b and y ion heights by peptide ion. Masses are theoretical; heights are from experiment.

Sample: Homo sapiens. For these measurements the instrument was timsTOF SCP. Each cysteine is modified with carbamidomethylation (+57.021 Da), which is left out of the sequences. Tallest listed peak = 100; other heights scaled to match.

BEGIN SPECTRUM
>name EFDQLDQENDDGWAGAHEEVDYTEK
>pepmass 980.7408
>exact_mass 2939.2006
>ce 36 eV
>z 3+
      m/z      相対強度        帰属
-----------------------------
  277.118      62.7        b2
  328.150      53.6    y5(2+)
  520.204      41.8        b4
  540.266      64.1        y4
  575.257     100.0    y9(2+)
  633.288      47.7        b5
  674.804      86.3   y12(2+)
  748.315      68.6        b6
  754.362      23.5        y6
  796.355      81.7   y14(2+)
  853.868      61.4   y15(2+)
  876.373      42.5        b7
  911.382      84.3   y16(2+)
  964.888       6.5   b17(2+)
  968.403      55.6   y17(2+)
 1032.925      41.2   y18(2+)
 1154.467      54.2   y20(2+)
 1211.009      14.4   y21(2+)
 1275.039      44.4   y22(2+)
END SPECTRUM

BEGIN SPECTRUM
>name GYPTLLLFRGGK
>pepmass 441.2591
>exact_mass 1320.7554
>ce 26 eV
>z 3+
      m/z      相対強度        帰属
-----------------------------
  395.750      67.9    y7(2+)
  452.292      88.6    y8(2+)
  502.816      70.0    y9(2+)
  532.277      54.3        b5
  551.343     100.0   y10(2+)
  564.325      51.4        y5
  677.409      39.3        y6
  790.493      29.3        y7
  903.577      39.3        y8
 1004.625      43.6        y9
END SPECTRUM

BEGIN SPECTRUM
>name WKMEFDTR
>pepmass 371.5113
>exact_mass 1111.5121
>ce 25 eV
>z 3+
      m/z      相対強度        帰属
-----------------------------
  276.167      37.7        y2
  288.136      56.5    b4(2+)
  391.194      72.9        y3
  446.222     100.0        b3
  538.262       9.8        y4
  667.305      47.5        y5
  798.345      51.7        y6
END SPECTRUM

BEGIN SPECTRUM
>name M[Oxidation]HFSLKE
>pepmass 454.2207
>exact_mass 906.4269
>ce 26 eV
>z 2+
      m/z      相対強度        帰属
-----------------------------
  276.155      60.5        y2
  285.102      41.1        b2
  389.239      25.6        y3
  432.170     100.0        b3
  476.271      51.7        y4
  519.202      44.4        b4
  623.340      51.7        y5
  632.286      46.1        b5
  760.381      29.4        b6
  760.399       6.1        y6
END SPECTRUM

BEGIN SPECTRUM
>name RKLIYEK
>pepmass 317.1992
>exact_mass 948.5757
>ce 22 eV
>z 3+
      m/z      相対強度        帰属
-----------------------------
  276.155      77.6        y2
  285.203     100.0        b2
  439.219      46.7        y3
  511.371      18.7        b4
  552.303      71.0        y4
END SPECTRUM

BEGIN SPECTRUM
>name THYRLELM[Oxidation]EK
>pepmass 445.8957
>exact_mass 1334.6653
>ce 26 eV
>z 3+
      m/z      相対強度        帰属
-----------------------------
  276.155      45.4        y2
  336.185      86.5    b5(2+)
  400.706      65.2    b6(2+)
  423.191      57.5        y3
  457.248      76.6    b7(2+)
  530.766      79.4    b8(2+)
  536.275     100.0        y4
  549.287      95.8    y8(2+)
  617.816      57.5    y9(2+)
  665.317      50.3        y5
  671.362      64.6        b5
  778.401      60.3        y6
  800.405      44.0        b6
  913.489      68.8        b7
  934.503      17.0        y7
END SPECTRUM

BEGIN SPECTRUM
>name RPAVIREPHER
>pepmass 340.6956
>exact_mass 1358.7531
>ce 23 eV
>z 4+
      m/z      相対強度        帰属
-----------------------------
  254.161      97.5        b2
  304.162      87.3        y2
  325.198      74.6        b3
  347.230     100.0    b6(2+)
  411.751      92.4    b7(2+)
  424.267      61.9        b4
  441.220      93.2        y3
  460.277      85.6    b8(2+)
  468.754      98.3    y7(2+)
  537.351      92.4        b5
  538.273      33.9        y4
  667.316      51.7        y5
END SPECTRUM

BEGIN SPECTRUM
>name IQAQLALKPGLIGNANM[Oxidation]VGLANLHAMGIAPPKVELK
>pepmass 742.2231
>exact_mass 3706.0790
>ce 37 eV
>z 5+
      m/z      相対強度        帰属
-----------------------------
  242.150      72.1        b2
  313.187      44.7        b3
  488.308      65.2        y4
  510.814      67.1   b10(2+)
  554.330      77.6        b5
  627.368      55.3   y12(2+)
  695.897      57.1   y13(2+)
  709.430     100.0   b14(2+)
  713.456      29.8        y6
  738.451      28.6        b7
  801.970      65.8   b16(2+)
  810.508      16.1        y7
  844.979      75.8   y16(2+)
  881.545      24.8        y8
  901.521      72.1   y17(2+)
  930.032      32.3   y18(2+)
  963.599      23.6        b9
  979.566      59.0   y19(2+)
 1182.692      11.8       y11
END SPECTRUM

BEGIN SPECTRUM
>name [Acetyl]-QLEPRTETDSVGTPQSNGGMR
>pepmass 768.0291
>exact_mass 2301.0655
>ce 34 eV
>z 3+
      m/z      相対強度        帰属
-----------------------------
  311.142      55.8    y6(2+)
  384.206     100.0    b6(2+)
  423.698      72.5    y8(2+)
  499.251      71.7    b8(2+)
  728.849      68.1   b13(2+)
  749.336      79.0        y7
  768.341      19.6   y15(2+)
  846.389      29.0        y8
END SPECTRUM

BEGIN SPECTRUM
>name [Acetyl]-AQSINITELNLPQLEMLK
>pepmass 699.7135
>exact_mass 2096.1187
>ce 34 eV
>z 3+
      m/z      相対強度        帰属
-----------------------------
  520.280      75.7        y4
  556.273      88.3        b5
  669.357     100.0        b6
  761.423      88.3        y6
  858.475      44.7        y7
END SPECTRUM

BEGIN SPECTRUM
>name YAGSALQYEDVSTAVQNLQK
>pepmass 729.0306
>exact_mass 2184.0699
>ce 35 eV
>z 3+
      m/z      相対強度        帰属
-----------------------------
  235.108      55.4        b2
  275.171      47.0        y2
  292.129      53.0        b3
  379.161      55.4        b4
  388.255      16.1        y3
  400.735      82.1    y7(2+)
  450.198     100.0        b5
  451.259      48.2    y8(2+)
  494.775      67.9    y9(2+)
  502.298      57.1        y4
  563.282      34.5        b6
  630.357      72.0        y5
  691.341      38.7        b7
  729.425      93.5        y6
  800.462      39.3        y7
  854.404      32.2        b8
  901.510      49.4        y8
  983.447      51.2        b9
  988.542      26.8        y9
 1098.474      25.6       b10
 1197.542      35.1       b11
 1331.680      22.0       y12
END SPECTRUM

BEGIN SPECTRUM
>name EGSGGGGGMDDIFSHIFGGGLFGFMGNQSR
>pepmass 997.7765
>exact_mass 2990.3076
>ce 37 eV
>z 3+
      m/z      相対強度        帰属
-----------------------------
  331.125      70.1        b4
  504.252      33.3        y4
  561.274      66.7        y5
  607.293     100.0   y11(2+)
  896.404      16.2        y8
 1036.512      35.9   y19(2+)
 1043.473      94.0        y9
END SPECTRUM

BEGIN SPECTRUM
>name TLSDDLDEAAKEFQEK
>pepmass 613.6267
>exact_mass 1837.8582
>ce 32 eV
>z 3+
      m/z      相対強度        帰属
-----------------------------
  215.139       5.4        b2
  276.155      15.9        y2
  302.171      16.9        b3
  404.214      18.1        y3
  417.198      15.1        b4
  540.272      18.8    y9(2+)
  551.282       5.8        y4
  580.278      28.4   b11(2+)
  597.786      22.6   y10(2+)
  654.328      26.4   y11(2+)
  680.325      17.5        y5
  711.841      31.7   y12(2+)
  760.336      26.2        b7
  769.354      19.0   y13(2+)
  808.420      13.9        y6
  812.870     100.0   y14(2+)
  869.413      20.4   y15(2+)
  879.457       6.9        y7
  950.494      20.4        y8
 1079.537      16.7        y9
 1194.564      10.9       y10
END SPECTRUM